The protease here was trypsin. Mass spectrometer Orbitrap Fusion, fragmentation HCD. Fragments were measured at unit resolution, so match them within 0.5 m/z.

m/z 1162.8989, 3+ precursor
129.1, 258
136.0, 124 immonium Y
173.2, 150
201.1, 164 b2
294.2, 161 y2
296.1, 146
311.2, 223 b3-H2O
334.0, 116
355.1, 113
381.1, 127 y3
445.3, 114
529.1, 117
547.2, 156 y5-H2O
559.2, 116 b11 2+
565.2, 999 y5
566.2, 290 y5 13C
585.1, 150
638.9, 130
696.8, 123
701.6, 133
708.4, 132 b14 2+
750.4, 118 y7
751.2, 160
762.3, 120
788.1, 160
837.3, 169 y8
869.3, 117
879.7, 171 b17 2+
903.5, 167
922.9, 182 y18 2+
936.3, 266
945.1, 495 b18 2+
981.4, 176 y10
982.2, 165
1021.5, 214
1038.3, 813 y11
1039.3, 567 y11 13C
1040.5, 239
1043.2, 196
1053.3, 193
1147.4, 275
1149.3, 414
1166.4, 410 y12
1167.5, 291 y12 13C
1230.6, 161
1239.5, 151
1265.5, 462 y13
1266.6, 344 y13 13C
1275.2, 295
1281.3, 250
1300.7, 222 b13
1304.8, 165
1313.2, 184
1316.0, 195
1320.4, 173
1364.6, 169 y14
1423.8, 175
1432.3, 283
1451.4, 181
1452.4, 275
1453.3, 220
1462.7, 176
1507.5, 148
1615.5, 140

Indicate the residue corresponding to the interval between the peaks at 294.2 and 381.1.
The gap is 86.9, which matches serine (S), residue mass 87.0.

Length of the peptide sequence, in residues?
The peptide is 34 residues long.

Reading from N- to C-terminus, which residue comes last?
K (lysine).

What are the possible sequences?
1. ISQPAADKYAALADLDNMFSVVQGGSSGQPSSFK | 0.99

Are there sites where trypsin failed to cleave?
Uncut after K8; total 1.